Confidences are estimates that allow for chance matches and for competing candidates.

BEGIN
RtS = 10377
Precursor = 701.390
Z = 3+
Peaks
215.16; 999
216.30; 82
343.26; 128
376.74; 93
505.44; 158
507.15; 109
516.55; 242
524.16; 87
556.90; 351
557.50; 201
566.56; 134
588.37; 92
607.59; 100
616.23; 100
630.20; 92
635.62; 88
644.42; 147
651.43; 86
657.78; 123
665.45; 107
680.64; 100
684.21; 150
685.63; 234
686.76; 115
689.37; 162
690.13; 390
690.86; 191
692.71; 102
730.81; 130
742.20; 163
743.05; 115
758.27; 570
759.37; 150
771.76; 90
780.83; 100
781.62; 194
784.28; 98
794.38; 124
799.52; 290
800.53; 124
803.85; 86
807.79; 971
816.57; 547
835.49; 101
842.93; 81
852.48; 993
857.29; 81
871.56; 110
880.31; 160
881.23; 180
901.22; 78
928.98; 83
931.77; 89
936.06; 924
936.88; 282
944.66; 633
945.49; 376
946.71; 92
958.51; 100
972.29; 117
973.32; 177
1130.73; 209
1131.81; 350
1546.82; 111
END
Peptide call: (tmt)-IPFVLMTVTNNTAAGQPV
Probability correct: 90%
Intensity explained: 32% | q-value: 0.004 | Measured neutral mass: 2101.148 Da | Termini: one end was not made by the enzyme | Stretches of unproven order: I1-L5, M6-V8, T9-N11, A14-Q16, P17-V18
Peak identities:
215.16  y2
343.26  y3 or b1
607.59  b9-H2O++
730.81  b11++
780.83  b12++
799.52  b5
800.53  b5 iso1
807.79  b13-H2O++
816.57  b13++
842.93  b14-H2O++
871.56  y9 or b15-H2O++
944.66  b16++
972.29  y10
1130.73  b8

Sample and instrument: Sample species: Paratrimastix pyriformis. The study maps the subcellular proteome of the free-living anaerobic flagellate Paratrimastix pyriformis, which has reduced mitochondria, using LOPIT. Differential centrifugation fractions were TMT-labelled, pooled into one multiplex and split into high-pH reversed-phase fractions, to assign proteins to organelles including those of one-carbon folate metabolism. Sample conditions: material: cells; tmt channels: differential centrifugation subcellular fractions (LOPIT). enzyme=trypsin. Acquisition details: instrument Orbitrap Fusion, fragmentation CID. Fragment masses are of low resolution, good to about 0.5 m/z.